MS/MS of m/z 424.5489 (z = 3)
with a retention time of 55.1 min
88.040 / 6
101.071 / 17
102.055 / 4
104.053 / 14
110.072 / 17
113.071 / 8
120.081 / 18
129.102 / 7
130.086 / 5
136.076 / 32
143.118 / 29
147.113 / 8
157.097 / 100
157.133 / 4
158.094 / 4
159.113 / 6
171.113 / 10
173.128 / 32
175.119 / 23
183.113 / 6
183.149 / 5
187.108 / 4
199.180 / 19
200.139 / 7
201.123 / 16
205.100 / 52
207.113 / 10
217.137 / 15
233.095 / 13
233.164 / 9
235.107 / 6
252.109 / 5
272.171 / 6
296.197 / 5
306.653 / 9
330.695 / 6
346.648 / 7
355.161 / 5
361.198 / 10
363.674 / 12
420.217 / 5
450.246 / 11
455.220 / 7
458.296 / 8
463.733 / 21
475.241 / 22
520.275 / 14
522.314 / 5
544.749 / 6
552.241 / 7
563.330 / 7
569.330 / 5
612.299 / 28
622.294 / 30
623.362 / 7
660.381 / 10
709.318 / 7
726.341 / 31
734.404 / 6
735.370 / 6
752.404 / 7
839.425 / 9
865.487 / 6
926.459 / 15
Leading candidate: TMLSLNHNWR
Probability correct: 0.99
Other possibilities: none in contention
Matched intensity: 37%
Observed mass: 1270.625 Da
Assigned peaks: 175.119 is y1; 361.198 is y2; 475.241 is y3; 612.299 is y4; 306.653 is y4^2; 726.341 is y5; 363.674 is y5^2; 839.425 is y6; 420.217 is y6^2; 926.459 is y7; 463.733 is y7^2; 520.275 is y8^2; 233.095 is b2; 158.094 is y1-17; 709.318 is y5-17; 355.161 is y5-17^2; 455.220 is y7-17^2; 205.100 is a2; 104.053 is immonium M; 110.072 is immonium H

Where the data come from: Sample organism: Dicentrarchus labrax. Conditions of this sample: material: liver; time: 85 days of feeding. The proteins were cleaved with trypsin. Acquisition instrument: Q Exactive.